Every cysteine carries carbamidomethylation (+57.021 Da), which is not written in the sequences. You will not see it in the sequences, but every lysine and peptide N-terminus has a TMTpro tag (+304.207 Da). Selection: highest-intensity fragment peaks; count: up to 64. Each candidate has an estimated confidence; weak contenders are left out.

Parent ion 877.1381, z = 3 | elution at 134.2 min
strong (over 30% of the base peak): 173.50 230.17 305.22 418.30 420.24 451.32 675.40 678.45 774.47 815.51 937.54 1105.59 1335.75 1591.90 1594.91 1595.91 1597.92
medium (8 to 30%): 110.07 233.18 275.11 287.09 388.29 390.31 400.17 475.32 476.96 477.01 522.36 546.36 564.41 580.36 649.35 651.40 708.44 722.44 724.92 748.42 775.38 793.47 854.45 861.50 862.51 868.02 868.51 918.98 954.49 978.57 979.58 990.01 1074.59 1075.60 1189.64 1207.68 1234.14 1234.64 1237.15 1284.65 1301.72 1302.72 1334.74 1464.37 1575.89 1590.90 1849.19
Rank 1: DPEEIEKEEQ[Deamidated]AAAEK
P(correct): 98%
Modified residues: deamidation on Q10 | Theoretical neutral mass: 2628.3952 Da | Mass error: -1.0 ppm | Cleavages seen: 8 of 14 | From protein: Small ribosomal subunit protein uS2 (Rpsa, P14206) | Protein's organism: Mus musculus | Measured neutral mass: 2628.392 Da | Order taken from the database: P2-E4, I5-E9
Fragment assignments: cleaved tag = 305.22, b1+ = 420.24, y1+ = 451.32, y2+ = 580.36, y3+ = 651.40, y4+ = 722.44, b4+ = 775.38, y5+ = 793.47, b9++ = 854.45, b10++ = 918.98, b11++ = 954.49, b12++ = 990.01, y14++ = 1105.59, y9-H2O+ = 1594.91, y9-H2O+ 13C = 1595.91

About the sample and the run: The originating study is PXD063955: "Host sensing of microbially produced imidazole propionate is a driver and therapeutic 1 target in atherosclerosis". Organism(s): Mus musculus. Digestion: trypsin. Fragmentation: HCD; instrument: Orbitrap Fusion.